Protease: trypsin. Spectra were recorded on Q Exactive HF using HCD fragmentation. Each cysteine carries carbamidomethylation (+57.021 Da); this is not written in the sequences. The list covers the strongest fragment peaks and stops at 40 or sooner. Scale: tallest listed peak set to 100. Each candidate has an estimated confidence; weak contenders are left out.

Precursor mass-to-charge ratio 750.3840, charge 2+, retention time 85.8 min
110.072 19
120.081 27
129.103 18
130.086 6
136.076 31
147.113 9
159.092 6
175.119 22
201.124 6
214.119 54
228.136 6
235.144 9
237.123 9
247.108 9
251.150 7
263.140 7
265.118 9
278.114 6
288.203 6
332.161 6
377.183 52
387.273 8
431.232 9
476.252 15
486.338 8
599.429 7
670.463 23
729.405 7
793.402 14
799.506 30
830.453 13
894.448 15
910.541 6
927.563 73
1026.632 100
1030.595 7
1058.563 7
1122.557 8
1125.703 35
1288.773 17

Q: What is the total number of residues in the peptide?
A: Its length is 13 residues.

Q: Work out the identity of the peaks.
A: 175.119 -> y1; 288.203 -> y2; 793.402 -> y7; 894.448 -> y8; 1122.557 -> y10; 265.118 -> b2; 729.405 -> y7-CH4SO; 830.453 -> y8-CH4SO; 1058.563 -> y10-CH4SO; 247.108 -> b2-H2O; 237.123 -> a2; 120.081 -> immonium F; 136.076 -> immonium Y

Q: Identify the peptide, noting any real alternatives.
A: YTLDLTGGM(+15.99)FPLR - 99%

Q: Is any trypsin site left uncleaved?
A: Missed sites: 0.

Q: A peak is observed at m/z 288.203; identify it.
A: The ion at m/z 288.203 is y2, corresponding to the last 2 residues (LR), charge 1+.

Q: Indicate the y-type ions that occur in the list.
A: y1, y2, y7, y8 and y10.

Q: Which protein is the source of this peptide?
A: Protein ELYS (AHCTF1, Q8WYP5), residues 331 to 343.